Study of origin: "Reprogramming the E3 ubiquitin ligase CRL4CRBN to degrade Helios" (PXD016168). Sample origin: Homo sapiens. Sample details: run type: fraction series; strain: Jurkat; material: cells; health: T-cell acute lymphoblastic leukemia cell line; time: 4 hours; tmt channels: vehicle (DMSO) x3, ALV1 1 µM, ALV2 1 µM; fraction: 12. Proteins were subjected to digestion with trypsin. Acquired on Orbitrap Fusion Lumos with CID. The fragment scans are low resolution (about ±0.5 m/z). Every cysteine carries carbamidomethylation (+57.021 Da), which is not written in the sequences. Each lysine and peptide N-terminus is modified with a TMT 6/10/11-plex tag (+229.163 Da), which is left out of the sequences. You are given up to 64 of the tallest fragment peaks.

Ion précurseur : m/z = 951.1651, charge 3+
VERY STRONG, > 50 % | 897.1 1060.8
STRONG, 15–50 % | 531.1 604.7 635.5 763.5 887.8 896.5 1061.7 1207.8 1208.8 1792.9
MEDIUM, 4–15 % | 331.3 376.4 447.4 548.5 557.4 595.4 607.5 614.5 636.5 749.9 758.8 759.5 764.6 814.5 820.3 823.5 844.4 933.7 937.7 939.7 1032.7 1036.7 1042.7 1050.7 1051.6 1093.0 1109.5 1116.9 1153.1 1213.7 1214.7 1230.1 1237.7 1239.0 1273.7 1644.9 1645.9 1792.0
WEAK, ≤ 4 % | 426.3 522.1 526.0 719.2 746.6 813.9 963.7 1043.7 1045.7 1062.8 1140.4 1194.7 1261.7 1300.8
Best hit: TPQ(deam)GPPEIYSDTQFPSLQSTAK (confidence 95%)
Molecular formula: C122[13C]8H201N27[15N]2O42
Bonds covered: 17 of 21
From protein: Protein CDV3 homolog (CDV3, Q9UKY7)
Taxon: Homo sapiens
Matched peaks: b1 at 331.3, y1 at 376.4, y2 at 447.4, y8++ at 531.1, y3 at 548.5, b3 at 557.4, y9++ at 604.7, b4 at 614.5, y4 at 635.5, y4 isotope at 636.5, y11++ at 719.2, y5-NH3 at 746.6, b12-H2O++ at 749.9, b12++ at 758.8, y5 at 763.5, y5 isotope at 764.6, b14++ at 896.5, b7 at 937.7, y7 at 963.7, b8-H2O at 1032.7, y8-H2O at 1042.7, b8 at 1050.7, b8 isotope at 1051.6, y8 at 1060.8, y8 isotope at 1061.7, y9 at 1207.8, y9 isotope at 1208.8, b9 at 1213.7, b9 isotope at 1214.7, b10 at 1300.8, b13 at 1644.9, b14 at 1792.0